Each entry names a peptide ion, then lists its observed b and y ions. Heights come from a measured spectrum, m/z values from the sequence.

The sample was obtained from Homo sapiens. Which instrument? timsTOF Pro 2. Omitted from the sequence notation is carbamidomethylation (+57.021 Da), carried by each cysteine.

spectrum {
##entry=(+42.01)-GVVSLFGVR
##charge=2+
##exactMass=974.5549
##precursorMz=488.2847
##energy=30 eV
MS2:
- 331.209 185 "y3"
- 385.208 193 "b4"
- 478.277 978 "y4"
- 591.361 1000 "y5"
- 702.382 96 "b7"
}

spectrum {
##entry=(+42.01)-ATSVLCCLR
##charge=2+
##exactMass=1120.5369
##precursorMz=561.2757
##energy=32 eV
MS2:
- 288.203 263 "y2"
- 302.135 579 "b3"
- 448.234 463 "y3"
- 608.264 411 "y4"
- 721.348 1000 "y5"
- 820.417 147 "y6"
- 907.449 105 "y7"
}

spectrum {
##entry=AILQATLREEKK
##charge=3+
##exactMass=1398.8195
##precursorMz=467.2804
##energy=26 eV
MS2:
- 275.208 336 "y2"
- 404.250 457 "y3"
- 452.267 802 "y7 2+"
- 487.785 1000 "y8 2+"
- 551.814 345 "y9 2+"
- 608.356 957 "y10 2+"
- 664.898 207 "y11 2+"
- 802.478 86 "y6"
- 903.526 491 "y7"
- 974.563 561 "y8"
}

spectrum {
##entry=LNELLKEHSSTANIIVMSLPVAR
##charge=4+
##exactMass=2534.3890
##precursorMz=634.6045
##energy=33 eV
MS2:
- 228.134 148 "b2"
- 357.177 519 "b3"
- 442.277 1000 "y4"
- 470.261 407 "b4"
- 532.790 444 "b9 2+"
- 555.361 142 "y5"
- 642.379 148 "y12 2+"
- 642.393 327 "y6"
- 662.349 228 "b12 2+"
- 711.440 315 "b6"
- 719.370 154 "b13 2+"
- 773.434 519 "y7"
- 775.912 136 "b14 2+"
- 832.454 376 "b15 2+"
- 840.483 235 "b7"
- 872.502 383 "y8"
- 985.586 130 "y9"
- 1323.690 352 "b12"
- 1437.733 68 "b13"
- 1663.901 62 "b15"
}